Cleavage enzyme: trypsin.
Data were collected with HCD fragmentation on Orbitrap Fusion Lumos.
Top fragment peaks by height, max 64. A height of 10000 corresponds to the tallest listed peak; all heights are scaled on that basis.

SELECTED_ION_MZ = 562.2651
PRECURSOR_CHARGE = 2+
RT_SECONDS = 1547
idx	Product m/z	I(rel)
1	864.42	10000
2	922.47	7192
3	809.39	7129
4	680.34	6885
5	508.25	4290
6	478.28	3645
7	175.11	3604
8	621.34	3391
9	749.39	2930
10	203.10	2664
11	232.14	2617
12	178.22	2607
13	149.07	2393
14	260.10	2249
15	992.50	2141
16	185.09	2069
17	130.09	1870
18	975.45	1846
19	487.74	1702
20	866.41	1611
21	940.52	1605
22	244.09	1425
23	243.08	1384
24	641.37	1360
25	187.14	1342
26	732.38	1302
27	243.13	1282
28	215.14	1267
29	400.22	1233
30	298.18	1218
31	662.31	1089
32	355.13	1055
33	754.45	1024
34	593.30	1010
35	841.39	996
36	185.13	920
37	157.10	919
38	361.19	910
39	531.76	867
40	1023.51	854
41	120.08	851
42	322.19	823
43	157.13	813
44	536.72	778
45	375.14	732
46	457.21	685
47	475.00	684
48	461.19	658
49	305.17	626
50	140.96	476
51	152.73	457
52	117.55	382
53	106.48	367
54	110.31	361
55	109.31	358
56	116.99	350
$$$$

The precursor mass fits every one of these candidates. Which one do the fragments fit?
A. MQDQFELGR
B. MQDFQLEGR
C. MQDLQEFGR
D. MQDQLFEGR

Candidate D.

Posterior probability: 99%
What each peak is: Imm-F (120.08); y2+ (232.14); b2-NH3+ (243.08); b2+ (260.10); y3+ (361.19); b3+ (375.14); y8-H2O++ (487.74); y4+ (508.25); y5+ (621.34); y6-NH3+ (732.38); y6+ (749.39); y7+ (864.42); y8-NH3+ (975.45); y8+ (992.50)
Probably mixed in: TTLESDGVFR, charge 2, m/z 562.78; its peaks: b2+ (203.10); y4+ (478.28); y6+ (680.34); y7+ (809.39); y8+ (922.47)